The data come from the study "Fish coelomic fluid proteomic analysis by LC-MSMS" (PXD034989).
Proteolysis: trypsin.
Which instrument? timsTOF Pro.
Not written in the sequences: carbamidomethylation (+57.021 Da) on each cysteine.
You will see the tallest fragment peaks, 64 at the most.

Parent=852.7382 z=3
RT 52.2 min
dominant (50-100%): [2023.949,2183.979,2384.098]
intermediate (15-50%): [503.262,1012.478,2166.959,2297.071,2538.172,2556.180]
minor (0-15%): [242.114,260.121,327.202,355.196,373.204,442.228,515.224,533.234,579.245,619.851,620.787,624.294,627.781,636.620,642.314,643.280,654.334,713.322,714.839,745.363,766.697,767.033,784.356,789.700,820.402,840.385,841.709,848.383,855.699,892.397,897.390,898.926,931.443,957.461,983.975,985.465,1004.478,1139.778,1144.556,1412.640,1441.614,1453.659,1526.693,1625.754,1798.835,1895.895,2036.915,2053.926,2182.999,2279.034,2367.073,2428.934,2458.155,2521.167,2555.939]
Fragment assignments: 242.114 b3-H2O, 260.121 b3, 327.202 int(GAVV), 355.196 b4-H2O, 373.204 b4, 503.262 y4, 515.224 b5-H2O, 533.234 b5, 643.280 b7-H2O, 745.363 y6, 898.926 y14++, 931.443 y7, 983.975 y16++, 1012.478 y17++, 1144.556 y9, 1412.640 b13, 1526.693 b14, 1625.754 b15, 1895.895 y15, 2023.949 y17, 2036.915 b18-NH3, 2053.926 b18, 2166.959 y18-NH3, 2183.979 y18, 2279.034 b20, 2297.071 y19, 2367.073 y20-NH3, 2384.098 y20, 2556.180 p
ID: TASICGAVVHCQQNVWNQPQMK (prob. 0.99)
PTMs: only the fixed ones
Calculated monoisotopic mass: 2555.1832 Da
Error: +3.8 ppm
Explained intensity: 77%
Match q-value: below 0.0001
Order not fixed by the main ion series: T1-A2, V9-Q13, N17-Q18, P19-Q20, M21-K22